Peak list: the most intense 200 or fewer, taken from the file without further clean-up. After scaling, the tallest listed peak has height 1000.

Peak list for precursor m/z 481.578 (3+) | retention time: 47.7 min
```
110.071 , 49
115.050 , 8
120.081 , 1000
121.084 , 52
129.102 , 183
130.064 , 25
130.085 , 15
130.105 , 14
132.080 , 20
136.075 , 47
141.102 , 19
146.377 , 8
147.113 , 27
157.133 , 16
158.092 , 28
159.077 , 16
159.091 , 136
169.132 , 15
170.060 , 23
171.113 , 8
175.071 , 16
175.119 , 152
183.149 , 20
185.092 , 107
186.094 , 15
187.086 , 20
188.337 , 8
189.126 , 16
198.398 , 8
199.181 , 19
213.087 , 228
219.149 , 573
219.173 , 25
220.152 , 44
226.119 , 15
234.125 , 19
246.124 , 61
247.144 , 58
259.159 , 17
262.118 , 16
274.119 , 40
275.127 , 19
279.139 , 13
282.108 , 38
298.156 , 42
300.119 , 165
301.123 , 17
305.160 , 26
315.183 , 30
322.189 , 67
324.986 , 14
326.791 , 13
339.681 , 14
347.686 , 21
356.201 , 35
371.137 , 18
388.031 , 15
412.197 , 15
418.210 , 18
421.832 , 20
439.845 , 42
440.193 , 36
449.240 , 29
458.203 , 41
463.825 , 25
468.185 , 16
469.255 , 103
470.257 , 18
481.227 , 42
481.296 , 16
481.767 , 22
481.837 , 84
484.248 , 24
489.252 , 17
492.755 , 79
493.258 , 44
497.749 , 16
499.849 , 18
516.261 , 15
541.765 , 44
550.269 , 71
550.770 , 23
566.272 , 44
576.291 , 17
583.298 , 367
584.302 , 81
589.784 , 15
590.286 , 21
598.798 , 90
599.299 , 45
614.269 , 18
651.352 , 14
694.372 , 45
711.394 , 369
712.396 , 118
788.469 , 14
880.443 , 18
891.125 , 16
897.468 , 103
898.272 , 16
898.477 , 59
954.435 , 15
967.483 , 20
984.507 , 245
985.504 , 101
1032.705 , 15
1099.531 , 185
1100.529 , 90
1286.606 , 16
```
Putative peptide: FVPDSWKNFFR
Confidence: 99%
Competing matches: nothing close
Molecular formula: C71H95N17O16
Explained intensity: 79%
Cleavages seen: 9 of 10
Identified fragments: 120.081 [Imm-F] | 121.084 [Imm-F 13C] | 158.092 [y1-NH3] | 159.091 [Imm-W] | 175.119 [y1] | 185.092 [int PD-CO] | 186.094 [int PD-CO 13C] | 213.087 [int PD] | 219.149 [a2] | 220.152 [a2 13C] | 234.125 [int NF-CO] | 246.124 [int SW-CO] | 247.144 [b2] | 262.118 [int NF] | 274.119 [int SW] | 282.108 [int PDS-H2O] | 300.119 [int PDS] | 301.123 [int PDS 13C] | 305.160 [y2-NH3] | 315.183 [int WK] | 322.189 [y2] | 347.686 [y5-NH3 2+] | 356.201 [y5 2+] | 449.240 [y6 2+] | 469.255 [y3] | 470.257 [y3 13C] | 484.248 [y7-NH3 2+] | 492.755 [y7 2+] | 493.258 [y7 2+ 13C] | 550.269 [y8 2+] | 550.770 [y8 2+ 13C] | 566.272 [y4-NH3] | 576.291 [int WKNF] | 583.298 [y4] | 584.302 [y4 13C] | 589.784 [y9-H2O 2+] | 590.286 [y9-NH3 2+] | 598.798 [y9 2+] | 599.299 [y9 2+ 13C] | 694.372 [y5-NH3] | 711.394 [y5] | 712.396 [y5 13C] | 880.443 [y6-NH3] | 897.468 [y6] | 898.477 [y6 13C] | 967.483 [y7-NH3] | 984.507 [y7] | 985.504 [y7 13C] | 1099.531 [y8] | 1100.529 [y8 13C]

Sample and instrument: Recorded for this sample: run type: standard. Peptide fragmentation: HCD. Material: synthetic peptides.